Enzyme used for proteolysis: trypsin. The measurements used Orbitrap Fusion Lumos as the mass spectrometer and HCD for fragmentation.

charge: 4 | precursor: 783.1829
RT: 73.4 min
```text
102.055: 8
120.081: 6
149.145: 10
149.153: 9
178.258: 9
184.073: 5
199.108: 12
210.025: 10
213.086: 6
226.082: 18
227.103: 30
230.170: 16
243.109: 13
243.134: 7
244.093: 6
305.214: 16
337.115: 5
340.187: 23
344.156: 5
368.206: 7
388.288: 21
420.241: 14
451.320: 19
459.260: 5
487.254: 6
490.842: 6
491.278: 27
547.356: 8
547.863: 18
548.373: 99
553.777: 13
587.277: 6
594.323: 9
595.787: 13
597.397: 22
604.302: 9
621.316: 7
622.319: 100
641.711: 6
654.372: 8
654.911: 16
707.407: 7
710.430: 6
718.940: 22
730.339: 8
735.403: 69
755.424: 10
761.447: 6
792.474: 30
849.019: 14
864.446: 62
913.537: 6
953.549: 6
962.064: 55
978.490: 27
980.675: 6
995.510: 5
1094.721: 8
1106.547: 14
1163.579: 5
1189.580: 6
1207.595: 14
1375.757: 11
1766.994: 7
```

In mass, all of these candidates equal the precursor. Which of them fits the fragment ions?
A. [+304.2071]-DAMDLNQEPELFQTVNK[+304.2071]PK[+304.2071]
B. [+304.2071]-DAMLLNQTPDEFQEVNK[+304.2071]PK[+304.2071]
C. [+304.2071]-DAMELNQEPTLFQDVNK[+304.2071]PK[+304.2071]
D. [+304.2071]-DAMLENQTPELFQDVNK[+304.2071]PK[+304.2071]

(D)

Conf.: firm
Ion assignments:
622.319: b3
548.373: y2
735.403: b4
864.446: b5
962.064: y11++
792.474: y8++
227.103: int. PE
491.278: b2
978.490: b6
340.187: int. PEL
718.940: y7++
597.397: y5++
451.320: y1
547.863: y4++
226.082: int. EN-H2O
654.911: y6++
305.214: tag ion
1207.595: b8
420.241: b1
1106.547: b7
849.019: y9++
243.109: int. NQ
199.108: int. TP
594.323: a3
604.302: b3-H2O
102.055: imm E
547.356: int. NK[+304.2071]
730.339: int. PELFQD
1094.721: y4
707.407: a4
243.134: int. LE
953.549: y11-NH3++
490.842: y3++
1189.580: b8-H2O
761.447: int. DVNK[+304.2071]
980.675: y3
487.254: int. PELF
120.081: imm F
244.093: int. EN
641.711: y11+++
710.430: y7-NH3++
913.537: y10++
344.156: int. NQT